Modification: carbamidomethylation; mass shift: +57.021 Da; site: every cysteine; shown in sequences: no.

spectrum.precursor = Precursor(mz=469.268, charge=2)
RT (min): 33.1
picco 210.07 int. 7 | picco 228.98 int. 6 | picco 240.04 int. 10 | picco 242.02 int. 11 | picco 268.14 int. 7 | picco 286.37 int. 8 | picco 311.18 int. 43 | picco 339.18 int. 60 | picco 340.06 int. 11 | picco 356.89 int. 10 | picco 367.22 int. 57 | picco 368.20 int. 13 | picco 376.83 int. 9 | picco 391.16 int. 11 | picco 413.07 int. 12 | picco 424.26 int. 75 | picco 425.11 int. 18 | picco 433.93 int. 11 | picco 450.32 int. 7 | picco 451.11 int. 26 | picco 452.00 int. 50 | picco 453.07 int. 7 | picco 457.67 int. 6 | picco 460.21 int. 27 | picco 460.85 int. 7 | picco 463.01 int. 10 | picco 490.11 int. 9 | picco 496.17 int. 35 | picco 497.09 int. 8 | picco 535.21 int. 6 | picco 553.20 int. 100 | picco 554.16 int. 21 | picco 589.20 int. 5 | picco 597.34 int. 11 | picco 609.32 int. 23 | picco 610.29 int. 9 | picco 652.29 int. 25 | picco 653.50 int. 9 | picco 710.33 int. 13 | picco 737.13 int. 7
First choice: EGVVEITGK[+6.0201], firm
Modified residues: a heavy SILAC label on K9
Chemical formula: C34[13C]6H70N10O15
Theoretical neutral mass: 936.5223 Da
Share of listed intensity explained: 59%
Species: Mus musculus
Precursor neutral mass: 936.521 Da
Order taken from the database: E1-V3, G8-K9
Peaks accounted for: y2+ (210.07) | y3+ (311.18) | y4+ (424.26) | y5+ (553.20) | y6+ (652.29) | y5-H2O+ (535.21) | b3-H2O+ (268.14) | b5-H2O+ (496.17) | b6-H2O+ (609.32) | b7-H2O+ (710.33) | b4-H2O+ or y7-H2O++ (367.22) | precursor-H2O++ (460.21) | y4+ 13C (425.11) | b5-H2O+ 13C (497.09) | y5+ 13C (554.16) | b6-H2O+ 13C (610.29)

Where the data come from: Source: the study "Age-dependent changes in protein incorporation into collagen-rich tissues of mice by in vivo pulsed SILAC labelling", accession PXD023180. In terms of species, the sample is from Mus musculus. Sample conditions: treatment: pulsed SILAC heavy lysine diet. Digestion enzyme: trypsin. Fragmentation type: CID. Fragment masses are of low resolution, good to about 0.5 m/z.